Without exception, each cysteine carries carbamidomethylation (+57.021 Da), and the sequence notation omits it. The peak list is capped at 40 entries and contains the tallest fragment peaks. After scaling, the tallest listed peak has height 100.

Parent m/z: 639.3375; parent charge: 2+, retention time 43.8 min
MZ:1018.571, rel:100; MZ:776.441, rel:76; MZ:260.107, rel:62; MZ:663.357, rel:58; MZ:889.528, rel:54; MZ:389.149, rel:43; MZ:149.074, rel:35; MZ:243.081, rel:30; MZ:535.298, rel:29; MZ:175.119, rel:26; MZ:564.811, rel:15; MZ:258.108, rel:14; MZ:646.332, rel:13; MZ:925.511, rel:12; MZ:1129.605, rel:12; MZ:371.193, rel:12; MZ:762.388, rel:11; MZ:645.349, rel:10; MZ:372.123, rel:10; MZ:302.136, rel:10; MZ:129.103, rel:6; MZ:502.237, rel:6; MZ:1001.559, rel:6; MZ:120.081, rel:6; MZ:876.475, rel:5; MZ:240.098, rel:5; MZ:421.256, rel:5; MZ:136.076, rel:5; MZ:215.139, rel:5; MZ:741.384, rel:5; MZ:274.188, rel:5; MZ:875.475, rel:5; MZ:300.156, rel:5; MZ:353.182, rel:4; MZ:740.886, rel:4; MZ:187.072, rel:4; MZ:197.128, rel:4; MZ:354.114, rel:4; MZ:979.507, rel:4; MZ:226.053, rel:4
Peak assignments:
mz,ion
175.119,y1
274.188,y2
421.256,y3
535.298,y4
663.357,y5
776.441,y6
889.528,y7
1018.571,y8
260.107,b2
389.149,b3
502.237,b4
646.332,y5-NH3
1129.605,y9-NH3
564.811,y9-H2O^2
243.081,b2-NH3
372.123,b3-NH3
240.098,internal QE-H2O
258.108,internal QE
353.182,internal QEI-H2O
371.193,internal QEI
120.081,imm. F
Match: MQEIIQNFVR
Reliability: confident, 99%
Alternative assignments: nothing close
Modifications: none; Chemical formula: C56H92N16O16S; Calculated mass: 1276.6598 Da; Precursor mass error: +0.5 ppm; Matched intensity: 80%; Backbone bonds with an ion: 8 of 9; Source protein: Protein NDRG2 (NDRG2, Q9UN36); Residues: 88-97; Order not shown by the fragments: M1-Q2

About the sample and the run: Species: Homo sapiens. These are HCD spectra.